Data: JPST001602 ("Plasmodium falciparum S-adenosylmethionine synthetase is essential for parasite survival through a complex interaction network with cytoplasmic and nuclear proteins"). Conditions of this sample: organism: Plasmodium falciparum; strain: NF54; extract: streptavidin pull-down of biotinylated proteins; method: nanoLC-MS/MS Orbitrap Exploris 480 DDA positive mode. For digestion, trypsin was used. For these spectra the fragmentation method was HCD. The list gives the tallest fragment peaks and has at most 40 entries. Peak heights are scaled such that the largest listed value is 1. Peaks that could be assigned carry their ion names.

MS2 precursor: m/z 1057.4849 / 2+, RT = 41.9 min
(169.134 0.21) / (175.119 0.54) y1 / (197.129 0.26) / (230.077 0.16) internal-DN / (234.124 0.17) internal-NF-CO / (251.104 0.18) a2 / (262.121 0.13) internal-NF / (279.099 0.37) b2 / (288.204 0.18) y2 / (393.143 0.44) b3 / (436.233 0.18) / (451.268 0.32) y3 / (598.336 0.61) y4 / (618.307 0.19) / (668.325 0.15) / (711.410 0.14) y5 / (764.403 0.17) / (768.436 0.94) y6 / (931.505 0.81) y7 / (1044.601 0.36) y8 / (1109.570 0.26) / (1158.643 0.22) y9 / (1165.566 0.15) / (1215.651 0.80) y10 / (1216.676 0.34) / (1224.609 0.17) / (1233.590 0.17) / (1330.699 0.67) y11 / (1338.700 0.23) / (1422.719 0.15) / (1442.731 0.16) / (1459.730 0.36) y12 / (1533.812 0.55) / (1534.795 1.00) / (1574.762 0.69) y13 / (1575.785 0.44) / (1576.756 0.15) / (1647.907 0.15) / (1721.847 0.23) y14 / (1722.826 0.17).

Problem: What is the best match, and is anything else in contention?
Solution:
1) YDNFDEDGNLYGLFYIR (99%)

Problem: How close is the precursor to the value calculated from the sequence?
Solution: Referenced to the computed m/z of 1057.4787, the error is +5.8 ppm.

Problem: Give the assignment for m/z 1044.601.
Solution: The peak at m/z 1044.601 is assigned to y8, which represents the last 8 residues (LYGLFYIR), charge 1+.

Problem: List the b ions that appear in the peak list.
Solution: b2 and b3.